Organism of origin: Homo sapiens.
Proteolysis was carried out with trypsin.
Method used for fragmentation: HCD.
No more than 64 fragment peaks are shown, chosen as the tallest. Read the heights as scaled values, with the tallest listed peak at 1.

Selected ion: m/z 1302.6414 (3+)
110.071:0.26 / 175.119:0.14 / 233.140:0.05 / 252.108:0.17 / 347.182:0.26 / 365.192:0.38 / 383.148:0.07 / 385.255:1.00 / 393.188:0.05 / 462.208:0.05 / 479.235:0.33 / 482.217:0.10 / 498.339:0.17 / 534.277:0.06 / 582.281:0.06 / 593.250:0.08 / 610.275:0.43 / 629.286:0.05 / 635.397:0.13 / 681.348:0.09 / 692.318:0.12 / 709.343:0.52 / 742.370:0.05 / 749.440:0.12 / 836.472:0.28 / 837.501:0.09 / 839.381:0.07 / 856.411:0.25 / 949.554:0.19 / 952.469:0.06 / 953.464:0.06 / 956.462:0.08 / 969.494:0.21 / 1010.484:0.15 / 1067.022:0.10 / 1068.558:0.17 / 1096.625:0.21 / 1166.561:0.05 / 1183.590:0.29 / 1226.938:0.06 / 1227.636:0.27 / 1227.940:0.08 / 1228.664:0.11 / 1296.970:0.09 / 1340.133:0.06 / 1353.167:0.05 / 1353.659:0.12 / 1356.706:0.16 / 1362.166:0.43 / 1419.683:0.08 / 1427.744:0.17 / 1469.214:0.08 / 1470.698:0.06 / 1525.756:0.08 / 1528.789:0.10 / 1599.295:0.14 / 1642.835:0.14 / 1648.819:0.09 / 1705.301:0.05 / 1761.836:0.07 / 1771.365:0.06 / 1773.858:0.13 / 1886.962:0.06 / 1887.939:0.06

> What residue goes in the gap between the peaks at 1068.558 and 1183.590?
Between the peaks lies a gap of 115.032, matching aspartate (D), for which the residue mass is 115.027.

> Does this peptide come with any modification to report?
No, there is none to report.

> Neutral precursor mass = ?
3904.902 Da, where the mass equals 3 times (m/z − 1.00728).

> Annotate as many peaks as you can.
175.119 = y1 +R | 385.255 = y3 +PL | 498.339 = y4 +I | 635.397 = y5 +H | 749.440 = y6 +N | 836.472 = y7 +S | 949.554 = y8 +L | 1096.625 = y9 +F | 1356.706 = y11 +EM | 1427.744 = y12 +A | 1528.789 = y13 +T | 1642.835 = y14 +N | 1886.962 = y16 +LM | 1362.166 = y24++ | 1419.683 = y25++ +D | 1469.214 = y26++ +V | 1525.756 = y27++ +I | 1599.295 = y28++ +F | 1648.819 = y29++ +V | 1771.365 = y31++ +NM | 1226.938 = y32+++ +H | 365.192 = b3 +NLH | 479.235 = b4 +N | 610.275 = b5 +M | 709.343 = b6 +V | 856.411 = b7 +F | 969.494 = b8 +I | 1068.558 = b9 +V | 1183.590 = b10 +D | 1010.484 = b18++ | 1067.022 = b19++ +L | 1340.133 = b24++ | 1353.167 = y24-H2O++ | 1353.659 = y24-NH3++ | 347.182 = b3-H2O | 462.208 = b4-NH3 | 593.250 = b5-NH3 | 692.318 = b6-NH3 | 839.381 = b7-NH3 | 952.469 = b8-NH3 | 1166.561 = b10-NH3 | 582.281 = a5 | 681.348 = a6 | 1296.970 = p-NH3+++ | 252.108 = internal-HN | 383.148 = internal-HNM | 482.217 = internal-HNMV | 110.071 = imm H

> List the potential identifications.
NLHNMVFIVDPAHETTAELMNTAEMFLSNHIPLR, probability 0.99